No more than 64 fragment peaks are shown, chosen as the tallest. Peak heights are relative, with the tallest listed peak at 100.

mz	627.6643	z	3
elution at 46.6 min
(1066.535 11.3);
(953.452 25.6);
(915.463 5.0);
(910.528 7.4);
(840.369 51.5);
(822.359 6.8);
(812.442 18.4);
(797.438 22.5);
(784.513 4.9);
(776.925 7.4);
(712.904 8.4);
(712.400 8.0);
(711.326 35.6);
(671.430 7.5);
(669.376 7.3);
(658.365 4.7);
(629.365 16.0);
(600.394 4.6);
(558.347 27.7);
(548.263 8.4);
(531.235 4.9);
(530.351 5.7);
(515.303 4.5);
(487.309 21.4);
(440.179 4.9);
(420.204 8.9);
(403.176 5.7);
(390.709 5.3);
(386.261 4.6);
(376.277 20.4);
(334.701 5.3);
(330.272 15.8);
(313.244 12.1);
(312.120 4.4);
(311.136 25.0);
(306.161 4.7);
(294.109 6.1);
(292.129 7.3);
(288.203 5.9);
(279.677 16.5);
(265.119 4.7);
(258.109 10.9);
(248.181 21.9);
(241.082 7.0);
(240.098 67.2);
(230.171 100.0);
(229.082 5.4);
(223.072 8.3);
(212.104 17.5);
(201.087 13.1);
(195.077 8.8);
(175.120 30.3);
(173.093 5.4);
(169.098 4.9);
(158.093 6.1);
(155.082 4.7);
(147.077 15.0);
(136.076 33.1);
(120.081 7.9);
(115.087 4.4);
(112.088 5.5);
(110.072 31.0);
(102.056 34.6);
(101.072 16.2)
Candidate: EQAEK(+229.16)LLEYQNMR
Chance of being right: 99%
Alternative assignments: nothing close
PTMs: a TMT 6/10/11-plex tag on K5
Chemical formula: C78[13C]4H134N21[15N]O26S
Matched intensity: 71%
Backbone bonds with an ion: 11 of 12
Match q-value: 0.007
Protein: Ferritin (zgc:56095, A0A669CSN6)
Location: 61-73
Taxon: Oreochromis niloticus
Observed mass: 1879.971 Da
Peak assignments: whole tag (230.171), b2-H2O+ (240.098), y6+ (840.369), y5+ (711.326), a1+ (102.056), Imm-Y (136.076), y1+ (175.120), AEK(+229.16) internal (558.347), y7+ (953.452), b3-H2O+ (311.136), b5-H2O+ (797.438), EK(+229.16) internal (487.309), y11++ (812.442), Imm-Q (101.072), AE internal (201.087), y8+ (1066.535), b2+ (258.109), y3+ (420.204), y4+ (548.263), y9++ M+1 (712.904), y9++ (712.400), AEK(+229.16)L internal (671.430), y10++ (776.925), b6-H2O+ (910.528), YQ internal (292.129), b2-NH3+ (241.082), y6-H2O+ (822.359), y1-NH3+ (158.093), y3-NH3+ (403.176), Imm-R-NH3 (112.088), AE-CO internal (173.093), b4-H2O+ (440.179), y4-NH3+ (531.235), y2+ (306.161), b9-H2O++ (658.365), EK(+229.16)L internal (600.394), b3-NH3+ (312.120)

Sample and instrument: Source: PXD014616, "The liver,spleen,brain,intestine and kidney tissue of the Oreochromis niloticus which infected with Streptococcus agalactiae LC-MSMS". Taxonomy: Oreochromis niloticus niloticus. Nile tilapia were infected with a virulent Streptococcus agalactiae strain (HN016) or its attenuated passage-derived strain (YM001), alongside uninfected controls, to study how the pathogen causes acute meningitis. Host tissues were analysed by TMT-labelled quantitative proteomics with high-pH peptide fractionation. Recorded for this sample: fraction: 5. The protein sample was treated with trypsin for digestion. Acquisition: HCD on Q Exactive.